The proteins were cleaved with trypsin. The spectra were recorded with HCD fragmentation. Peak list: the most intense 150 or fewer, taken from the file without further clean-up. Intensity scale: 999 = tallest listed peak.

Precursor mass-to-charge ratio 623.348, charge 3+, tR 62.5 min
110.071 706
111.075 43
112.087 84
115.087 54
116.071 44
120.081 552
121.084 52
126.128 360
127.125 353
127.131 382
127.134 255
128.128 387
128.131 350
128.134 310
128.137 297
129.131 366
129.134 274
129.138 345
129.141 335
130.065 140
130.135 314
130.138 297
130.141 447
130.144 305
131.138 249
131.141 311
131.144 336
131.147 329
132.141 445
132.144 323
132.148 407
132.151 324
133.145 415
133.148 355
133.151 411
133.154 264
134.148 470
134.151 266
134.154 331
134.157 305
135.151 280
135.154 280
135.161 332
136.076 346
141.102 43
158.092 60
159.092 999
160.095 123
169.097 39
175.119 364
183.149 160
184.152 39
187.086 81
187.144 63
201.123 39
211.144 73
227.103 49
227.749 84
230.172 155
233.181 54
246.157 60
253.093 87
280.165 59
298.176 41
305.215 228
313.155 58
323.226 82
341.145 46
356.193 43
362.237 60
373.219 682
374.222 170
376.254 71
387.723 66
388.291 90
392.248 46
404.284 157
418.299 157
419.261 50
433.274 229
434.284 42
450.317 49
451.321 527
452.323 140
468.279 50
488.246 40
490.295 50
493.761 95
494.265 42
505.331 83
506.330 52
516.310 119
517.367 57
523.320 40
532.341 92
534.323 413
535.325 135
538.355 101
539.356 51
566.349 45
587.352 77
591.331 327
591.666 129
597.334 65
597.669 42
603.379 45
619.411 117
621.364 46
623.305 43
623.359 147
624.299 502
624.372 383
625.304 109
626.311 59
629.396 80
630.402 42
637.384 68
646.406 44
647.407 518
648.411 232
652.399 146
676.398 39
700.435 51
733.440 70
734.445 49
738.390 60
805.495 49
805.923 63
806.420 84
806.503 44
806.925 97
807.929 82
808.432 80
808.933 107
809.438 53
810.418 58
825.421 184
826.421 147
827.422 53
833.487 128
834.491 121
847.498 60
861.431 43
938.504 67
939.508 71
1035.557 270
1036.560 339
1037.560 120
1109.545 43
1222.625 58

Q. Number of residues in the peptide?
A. Number of residues: 13.

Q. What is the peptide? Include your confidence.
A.
#1 [+304.2071]-QTLWPLSIHDPTR	confident

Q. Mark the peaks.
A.
mz,ion
110.071,Imm-H
111.075,Imm-H 13C
112.087,Imm-R-NH3
126.128,reporter ion
127.125,reporter ion
127.131,reporter ion
127.134,reporter ion
128.128,reporter ion
128.131,reporter ion
128.134,reporter ion
128.137,reporter ion
129.131,reporter ion
129.134,reporter ion
129.138,reporter ion
129.141,reporter ion
130.135,reporter ion
130.138,reporter ion
130.141,reporter ion
130.144,reporter ion
131.138,reporter ion
131.141,reporter ion
131.144,reporter ion
131.147,reporter ion
132.141,reporter ion
132.144,reporter ion
132.148,reporter ion
132.151,reporter ion
133.145,reporter ion
133.148,reporter ion
133.151,reporter ion
133.154,reporter ion
134.148,reporter ion
134.151,reporter ion
134.154,reporter ion
134.157,reporter ion
135.151,reporter ion
135.154,reporter ion
135.161,reporter ion
158.092,y(1)-NH3+
159.092,Imm-W
160.095,Imm-W 13C
175.119,y(1)+
183.149,int(PL-CO)
184.152,int(PL-CO) 13C
201.123,int(LS)
211.144,int(PL)
253.093,int(HD)
280.165,int(PLS-H2O)
298.176,int(PLS)
305.215,cleaved tag
313.155,y(5)++
356.193,y(3)-NH3+
373.219,y(3)+
374.222,y(3)+ 13C
433.274,b(1)+
488.246,y(4)+
516.310,b(2)-H2O+
534.323,b(2)+
535.325,b(2)+ 13C
619.411,a(3)+
629.396,b(3)-H2O+
630.402,b(3)-H2O+ 13C
647.407,b(3)+
648.411,b(3)+ 13C
738.390,y(6)+
805.495,a(4)+
806.503,a(4)+ 13C
825.421,y(7)+
826.421,y(7)+ 13C
827.422,y(7)+ 13C2
833.487,b(4)+
834.491,b(4)+ 13C
938.504,y(8)+
939.508,y(8)+ 13C
1035.557,y(9)+
1036.560,y(9)+ 13C
1037.560,y(9)+ 13C2

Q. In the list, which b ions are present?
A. b1, b2, b3 and b4.

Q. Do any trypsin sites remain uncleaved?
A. The peptide contains none.